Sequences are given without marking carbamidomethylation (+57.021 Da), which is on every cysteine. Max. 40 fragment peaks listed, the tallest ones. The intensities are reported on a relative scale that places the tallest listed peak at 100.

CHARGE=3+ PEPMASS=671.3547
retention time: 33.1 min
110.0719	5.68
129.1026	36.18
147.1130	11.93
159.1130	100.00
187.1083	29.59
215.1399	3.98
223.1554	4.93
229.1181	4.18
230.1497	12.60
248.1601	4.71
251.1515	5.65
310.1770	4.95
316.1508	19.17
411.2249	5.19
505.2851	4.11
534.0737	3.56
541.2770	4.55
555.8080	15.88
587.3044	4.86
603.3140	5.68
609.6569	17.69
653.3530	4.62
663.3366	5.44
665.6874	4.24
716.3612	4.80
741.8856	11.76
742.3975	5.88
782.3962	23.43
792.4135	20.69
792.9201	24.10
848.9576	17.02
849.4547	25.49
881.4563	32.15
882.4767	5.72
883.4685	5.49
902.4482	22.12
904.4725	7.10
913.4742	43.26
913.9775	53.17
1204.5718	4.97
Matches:
1. SVEITKQ[Deamidated]DTKVELETYK	99%
Mods: deamidation on Q7; Calculated mass: 2011.0361 Da; Matched intensity: 85%; Cleavages seen: 12 of 16; Protein: RUN and FYVE domain-containing protein 1 (RUFY1, Q96T51); Position in protein: 374-390; Neutral mass: 2011.042 Da
Fragment ions: 147.1130: y1 +K, 310.1770: y2 +Y, 411.2249: y3 +T, 653.3530: y5 +LE, 782.3962: y6 +E, 881.4563: y7 +V, 505.2851: y8²⁺ +K, 555.8080: y9²⁺ +T, 741.8856: y12²⁺ +KQ[Deamidated]D, 792.4135: y13²⁺ +T, 848.9576: y14²⁺ +I, 913.4742: y15²⁺ +E, 187.1083: b2 +SV, 316.1508: b3 +E, 902.4482: b8, 129.1026: y1-H2O, 904.4725: y15-H2O²⁺, 159.1130: a2, 215.1399: IT internal, 229.1181: VE internal, 230.1497: TK internal, 792.9201: y13²⁺ iso1, 849.4547: y14²⁺ iso1, 913.9775: y15²⁺ iso1

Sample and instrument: Source species: Homo sapiens. Digest: trypsin. The fragments were produced by HCD.